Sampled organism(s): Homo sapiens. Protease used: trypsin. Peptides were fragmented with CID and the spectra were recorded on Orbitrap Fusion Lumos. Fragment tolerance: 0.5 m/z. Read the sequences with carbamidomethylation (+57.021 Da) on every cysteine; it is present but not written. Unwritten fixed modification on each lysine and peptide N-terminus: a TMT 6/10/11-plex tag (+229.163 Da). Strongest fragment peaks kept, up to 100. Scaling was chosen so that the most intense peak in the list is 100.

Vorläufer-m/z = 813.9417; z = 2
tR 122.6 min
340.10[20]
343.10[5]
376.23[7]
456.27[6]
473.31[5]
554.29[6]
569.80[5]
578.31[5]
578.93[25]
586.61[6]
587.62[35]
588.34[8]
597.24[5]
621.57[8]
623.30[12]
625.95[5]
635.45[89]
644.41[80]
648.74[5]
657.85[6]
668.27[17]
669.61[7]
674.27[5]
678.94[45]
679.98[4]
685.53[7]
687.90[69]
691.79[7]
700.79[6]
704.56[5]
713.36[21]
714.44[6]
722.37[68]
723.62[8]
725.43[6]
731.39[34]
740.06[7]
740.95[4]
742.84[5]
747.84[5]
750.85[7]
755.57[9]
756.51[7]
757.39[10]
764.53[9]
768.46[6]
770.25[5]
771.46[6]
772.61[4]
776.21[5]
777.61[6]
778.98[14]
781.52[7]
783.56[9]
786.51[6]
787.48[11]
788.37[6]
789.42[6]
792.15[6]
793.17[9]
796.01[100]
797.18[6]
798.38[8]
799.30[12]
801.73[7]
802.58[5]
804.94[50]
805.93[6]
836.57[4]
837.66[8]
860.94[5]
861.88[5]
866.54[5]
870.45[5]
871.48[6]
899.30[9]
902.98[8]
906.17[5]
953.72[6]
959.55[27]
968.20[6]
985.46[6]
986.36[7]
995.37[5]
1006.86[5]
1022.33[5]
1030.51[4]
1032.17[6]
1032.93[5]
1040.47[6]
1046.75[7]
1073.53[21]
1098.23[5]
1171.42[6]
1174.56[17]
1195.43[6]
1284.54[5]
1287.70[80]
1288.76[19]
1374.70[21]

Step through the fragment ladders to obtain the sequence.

A precursor at m/z 813.9417 with charge 2+ means a neutral mass of 1625.869 Da.

y-ion ladder, read starting at the C-terminus, from H2O plus a proton (19.018):
y(n) 340.10: +321.08 = a gap that this step does not resolve
y(n) 554.29: +214.19 = possibly D + V, or L/I + T (order not shown)
y(n) 668.27: +113.98 = N
y(n) 1040.47: +372.20 = possibly W + W
y(n) 1171.42: +130.95 = M
y(n) 1284.54: +113.12 = L/I
Mass difference, last y ion to MH+: 342.34 = L/I with the terminal +229.16

b ladder from the N-terminus, baseline proton = 1.007:
b2 456.27: +455.26 = possibly E + P, or L/I + L/I, after taking off the terminal +229.16 (order not shown)
b4 674.27: +218.00 = possibly A + F, or A + M(+15.99), or M + S (order not shown)
b5 789.42: +115.15 = D
b7 959.55: +170.13 = possibly A + V, or G + L/I (order not shown)
b8 1073.53: +113.98 = N
b9 1174.56: +101.03 = T
b10 1287.70: +113.14 = L/I
b11 1374.70: +87.00 = S
From the last b ion up to MH+ less water: 234.17 = possibly A + Y, or F + S, or H + P, or M(+15.99) + S (order not shown)

Given the precursor mass, the b ion at 674.27 and the y ion at 1040.47 break bonds that are 86.86 apart: S

Combined: LLMSD<170.13>NTLS<234.17>. These steps give only the mass of each gap. Read L as L or I.

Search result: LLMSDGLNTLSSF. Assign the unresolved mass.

Gap 170.13 -> GL (170.106)
Gap 234.17 -> SF (234.100)
Whole peptide: calculated 1625.854 Da, measured 1625.869.

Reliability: 99%
Peak annotations:
- 340.10: y3+
- 456.27: b2+
- 554.29: y5+
- 668.27: y6+
- 674.27: b4+
- 771.46: b5-H2O+
- 789.42: b5+
- 804.94: p-H2O++
- 959.55: b7+
- 1040.47: y10+
- 1073.53: b8+
- 1171.42: y11+
- 1174.56: b9+
- 1284.54: y12+
- 1287.70: b10+
- 1288.76: b10+ isotope
- 1374.70: b11+